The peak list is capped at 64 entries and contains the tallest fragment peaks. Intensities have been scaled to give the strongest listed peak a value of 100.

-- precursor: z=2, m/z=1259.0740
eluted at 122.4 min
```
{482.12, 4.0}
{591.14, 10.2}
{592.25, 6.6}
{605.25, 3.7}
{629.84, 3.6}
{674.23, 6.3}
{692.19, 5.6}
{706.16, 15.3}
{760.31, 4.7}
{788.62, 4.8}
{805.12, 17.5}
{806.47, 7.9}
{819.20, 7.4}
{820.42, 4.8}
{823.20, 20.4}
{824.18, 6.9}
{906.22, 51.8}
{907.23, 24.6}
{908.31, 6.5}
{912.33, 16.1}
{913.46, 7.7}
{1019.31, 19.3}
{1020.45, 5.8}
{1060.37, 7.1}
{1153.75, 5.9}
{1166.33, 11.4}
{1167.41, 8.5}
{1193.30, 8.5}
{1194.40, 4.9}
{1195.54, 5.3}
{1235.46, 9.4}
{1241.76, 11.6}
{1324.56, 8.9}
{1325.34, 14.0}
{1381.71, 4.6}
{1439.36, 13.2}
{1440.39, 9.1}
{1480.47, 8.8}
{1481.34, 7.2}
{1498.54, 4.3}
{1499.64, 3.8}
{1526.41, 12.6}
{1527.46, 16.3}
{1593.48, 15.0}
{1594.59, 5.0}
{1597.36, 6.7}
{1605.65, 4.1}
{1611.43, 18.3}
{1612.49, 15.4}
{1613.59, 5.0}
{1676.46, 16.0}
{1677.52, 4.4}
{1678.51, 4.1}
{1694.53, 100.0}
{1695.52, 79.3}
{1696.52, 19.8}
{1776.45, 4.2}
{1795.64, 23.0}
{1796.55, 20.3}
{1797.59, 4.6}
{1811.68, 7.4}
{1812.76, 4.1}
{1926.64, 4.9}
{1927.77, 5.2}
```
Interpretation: LVMSC(+57.02)MTPASDGTFISIDDEEAK
P(correct): 0.99
Alternatives: none
Modifications: carbamidomethylation on C5
Monoisotopic mass: 2516.1121 Da
Matched intensity: 74%
Protein: NADH-quinone oxidoreductase subunit G (nuoG, Q8XCX2)
Position in protein: 63-85
Taxon: Escherichia coli
Measured neutral mass: 2516.133 Da
Order not fixed by the main ion series: L1-M6, G12-T13, D18-K23
Assigned peaks: 1694.53 = y16; 1695.52 = y16 13C; 906.22 = y8; 907.23 = y8 13C; 1795.64 = y17; 823.20 = b7; 1796.55 = y17 13C; 1019.31 = y9; 1611.43 = b15; 805.12 = b7-H2O; 1676.46 = y16-H2O; 1612.49 = b15 13C; 706.16 = y6; 1593.48 = b15-H2O; 1439.36 = y13; 1526.41 = y14; 1166.33 = y10; 591.14 = b5 or y5; 1440.39 = y13 13C; 1324.56 = y12; 1480.47 = b14-H2O; 1167.41 = y10 13C; 1193.30 = b11; 1811.68 = b17; 819.20 = y7; 1481.34 = b14-H2O 13C; 1060.37 = b10-H2O; 824.18 = b7 13C; 1597.36 = y15; 1020.45 = y9 13C; 1594.59 = b15-H2O 13C; 1194.40 = b11 13C; 1498.54 = b14; 1812.76 = b17 13C; 1499.64 = b14 13C

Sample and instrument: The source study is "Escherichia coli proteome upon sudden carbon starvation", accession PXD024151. The sample was taken from Escherichia coli. Recorded for this sample: material: cells. Digestion was done with trypsin. Instrument: LTQ Orbitrap Elite; fragmentation: CID. Fragment tolerance: 0.5 m/z.